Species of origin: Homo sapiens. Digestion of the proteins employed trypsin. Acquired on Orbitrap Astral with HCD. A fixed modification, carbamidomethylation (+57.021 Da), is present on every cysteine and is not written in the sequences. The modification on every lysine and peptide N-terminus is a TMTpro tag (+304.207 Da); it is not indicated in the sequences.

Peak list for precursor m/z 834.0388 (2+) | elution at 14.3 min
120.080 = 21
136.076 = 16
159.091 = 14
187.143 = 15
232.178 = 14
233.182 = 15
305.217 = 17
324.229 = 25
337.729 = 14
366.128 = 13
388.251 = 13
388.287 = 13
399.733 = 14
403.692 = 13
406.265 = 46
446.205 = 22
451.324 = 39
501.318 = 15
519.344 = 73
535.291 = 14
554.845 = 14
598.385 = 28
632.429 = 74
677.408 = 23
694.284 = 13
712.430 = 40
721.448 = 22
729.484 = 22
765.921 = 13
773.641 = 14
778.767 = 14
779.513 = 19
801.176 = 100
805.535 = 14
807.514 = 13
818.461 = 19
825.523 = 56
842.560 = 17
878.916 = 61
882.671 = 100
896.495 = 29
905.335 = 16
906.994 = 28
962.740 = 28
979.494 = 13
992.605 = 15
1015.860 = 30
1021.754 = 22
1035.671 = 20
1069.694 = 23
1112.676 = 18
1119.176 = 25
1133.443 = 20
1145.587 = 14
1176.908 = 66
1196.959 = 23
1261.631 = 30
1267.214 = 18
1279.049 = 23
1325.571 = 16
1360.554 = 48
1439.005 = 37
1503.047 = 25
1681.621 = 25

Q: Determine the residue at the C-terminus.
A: Residue: lysine (K).

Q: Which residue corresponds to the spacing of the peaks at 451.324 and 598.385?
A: The gap equals 147.061 and corresponds to phenylalanine (F), which has a residue mass of 147.068.

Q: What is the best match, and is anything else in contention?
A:
1. TILPLINFK (confident)

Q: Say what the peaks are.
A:
ion	m/z
F immonium	120.080
ILP internal	324.229
b1	406.265
y1	451.324
b2	519.344
y2	598.385
b3	632.429
y3	712.430
b4	729.484
y4	825.523
b5	842.560
y6	1035.671
b7	1069.694

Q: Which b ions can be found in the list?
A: b1, b2, b3, b4, b5 and b7.

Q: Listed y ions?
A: y1, y2, y3, y4 and y6.